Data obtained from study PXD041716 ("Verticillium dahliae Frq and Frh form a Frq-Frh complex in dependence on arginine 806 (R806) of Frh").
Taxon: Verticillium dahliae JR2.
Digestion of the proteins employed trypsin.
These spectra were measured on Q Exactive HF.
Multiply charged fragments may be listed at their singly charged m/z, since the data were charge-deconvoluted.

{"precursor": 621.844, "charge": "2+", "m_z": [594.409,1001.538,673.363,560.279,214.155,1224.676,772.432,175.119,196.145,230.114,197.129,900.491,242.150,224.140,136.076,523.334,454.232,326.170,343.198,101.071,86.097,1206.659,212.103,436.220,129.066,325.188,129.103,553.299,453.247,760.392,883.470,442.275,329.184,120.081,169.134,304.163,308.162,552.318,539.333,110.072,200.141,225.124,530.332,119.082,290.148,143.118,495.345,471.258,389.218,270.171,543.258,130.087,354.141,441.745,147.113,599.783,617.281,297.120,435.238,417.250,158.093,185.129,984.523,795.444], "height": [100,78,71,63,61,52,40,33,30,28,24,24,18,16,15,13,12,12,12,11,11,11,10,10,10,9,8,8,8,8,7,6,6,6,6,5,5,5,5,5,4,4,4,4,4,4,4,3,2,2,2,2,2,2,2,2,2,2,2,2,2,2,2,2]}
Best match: QITQVLGNVDR
Confidence in the match: almost certain, 99%
Chemical formula: C52H91N17O18
Monoisotopic mass: 1241.6728 Da
Share of listed intensity explained: 61%
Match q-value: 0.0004
Peaks accounted for:
175.119	y1
290.148	y2
389.218	y3
560.279	y5
673.363	y6
772.432	y7
900.491	y8
1001.538	y9
242.150	b2
343.198	b3
471.258	b4
158.093	y1-17
543.258	y5-17
883.470	y8-17
441.745	y8-18^2
224.140	b2-18
225.124	b2-17
325.188	b3-18
326.170	b3-17
453.247	b4-18
454.232	b4-17
552.318	b5-18
553.299	b5-17
101.071	a1
214.155	a2
212.103	TQ-18 internal
230.114	TQ internal
329.184	TQV internal
86.097	imm. L/I